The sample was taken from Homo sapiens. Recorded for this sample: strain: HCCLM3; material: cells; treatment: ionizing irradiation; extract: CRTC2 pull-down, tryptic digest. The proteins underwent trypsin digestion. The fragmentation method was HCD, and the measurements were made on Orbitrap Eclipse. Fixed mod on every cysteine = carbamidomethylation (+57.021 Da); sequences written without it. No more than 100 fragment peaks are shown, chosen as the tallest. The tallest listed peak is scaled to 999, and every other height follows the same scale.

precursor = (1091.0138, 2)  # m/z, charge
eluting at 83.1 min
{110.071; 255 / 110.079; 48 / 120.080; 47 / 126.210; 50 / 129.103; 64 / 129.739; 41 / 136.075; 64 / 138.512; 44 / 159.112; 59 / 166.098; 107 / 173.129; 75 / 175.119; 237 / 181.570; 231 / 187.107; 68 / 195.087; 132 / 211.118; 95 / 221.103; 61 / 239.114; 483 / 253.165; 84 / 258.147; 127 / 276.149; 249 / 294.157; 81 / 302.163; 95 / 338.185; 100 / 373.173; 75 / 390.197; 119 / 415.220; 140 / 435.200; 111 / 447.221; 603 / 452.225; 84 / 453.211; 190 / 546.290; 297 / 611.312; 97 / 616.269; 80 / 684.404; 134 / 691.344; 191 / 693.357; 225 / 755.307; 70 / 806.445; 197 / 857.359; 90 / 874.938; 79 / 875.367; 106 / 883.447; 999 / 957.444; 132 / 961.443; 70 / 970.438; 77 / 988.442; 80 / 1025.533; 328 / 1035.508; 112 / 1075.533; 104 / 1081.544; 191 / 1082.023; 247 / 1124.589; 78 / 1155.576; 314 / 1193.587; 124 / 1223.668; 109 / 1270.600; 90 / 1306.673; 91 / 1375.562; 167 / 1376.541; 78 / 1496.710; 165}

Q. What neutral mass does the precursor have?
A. Take the m/z, subtract 1.00728, multiply what remains by 2, and you get 2180.013 Da.

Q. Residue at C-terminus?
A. Lysine (K)

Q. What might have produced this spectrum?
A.
1. HTVN[Deamidated]YGSDLTGGGDLFVGNEK: 0.98

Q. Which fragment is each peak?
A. y(4)+ = 447.22, b(2)+ = 239.11, y(5)+ = 546.29, H immonium = 110.07, precursor-H2O++ = 1082.02, y(6)+ = 693.36, y(7)+ = 806.45, b(4)+ = 453.21, b(14)+ = 1375.56, y(2)-H2O+ = 258.15, y(12)+ = 1193.59, y(3)+ = 390.20, y(10)+ = 1035.51, b(4)-H2O+ = 435.20, b(8)+ = 875.37, b(3)+ = 338.19, a(2)+ = 211.12, y(13)+ = 1306.67, b(8)-H2O+ = 857.36, b(5)+ = 616.27, b(9)+ = 988.44, b(9)-H2O+ = 970.44, y(3)-NH3+ = 373.17, y(1)-H2O+ = 129.10, Y immonium = 136.08, b(2)-H2O+ = 221.10, F immonium = 120.08